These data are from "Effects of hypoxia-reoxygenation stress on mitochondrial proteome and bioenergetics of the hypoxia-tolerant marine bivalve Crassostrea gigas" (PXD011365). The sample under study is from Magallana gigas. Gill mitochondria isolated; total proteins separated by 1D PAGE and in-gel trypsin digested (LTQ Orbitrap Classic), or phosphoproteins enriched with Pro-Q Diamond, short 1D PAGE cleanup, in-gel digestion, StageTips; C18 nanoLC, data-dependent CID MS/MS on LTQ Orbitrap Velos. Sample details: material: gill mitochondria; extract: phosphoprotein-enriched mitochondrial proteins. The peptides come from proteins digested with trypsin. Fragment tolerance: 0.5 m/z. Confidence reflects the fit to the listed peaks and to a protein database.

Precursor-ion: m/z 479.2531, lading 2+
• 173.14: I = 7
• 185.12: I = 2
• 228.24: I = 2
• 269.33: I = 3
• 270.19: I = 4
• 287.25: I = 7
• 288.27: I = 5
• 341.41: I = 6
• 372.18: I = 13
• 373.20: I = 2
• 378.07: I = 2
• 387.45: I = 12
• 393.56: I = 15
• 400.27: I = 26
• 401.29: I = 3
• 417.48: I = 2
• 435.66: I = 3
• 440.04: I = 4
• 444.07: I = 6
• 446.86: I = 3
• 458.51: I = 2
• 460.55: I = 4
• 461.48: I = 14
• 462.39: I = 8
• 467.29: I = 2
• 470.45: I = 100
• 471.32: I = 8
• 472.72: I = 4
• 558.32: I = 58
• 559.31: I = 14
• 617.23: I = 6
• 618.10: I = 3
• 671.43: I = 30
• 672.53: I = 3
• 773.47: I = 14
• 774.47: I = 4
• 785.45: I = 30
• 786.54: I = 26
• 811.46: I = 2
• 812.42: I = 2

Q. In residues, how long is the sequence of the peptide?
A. 9 amino acid residues.

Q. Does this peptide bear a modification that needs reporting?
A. None.

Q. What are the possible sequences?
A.
- ATNLPNAEK (confident)

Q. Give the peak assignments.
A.
173.14  b2
270.19  b3-NH3
287.25  b3
372.18  a4
393.56  y7²⁺
400.27  b4
401.29  b4 13C
470.45  p-H2O²⁺
558.32  y5
559.31  y5 13C
671.43  y6
672.53  y6 13C
785.45  y7
811.46  b8

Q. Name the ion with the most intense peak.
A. m/z 470.45: p-H2O²⁺, the whole peptide after loss of water.

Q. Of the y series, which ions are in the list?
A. y5, y6 and y7.

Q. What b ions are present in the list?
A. b2, b3, b4 and b8.

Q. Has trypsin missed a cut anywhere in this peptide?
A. None.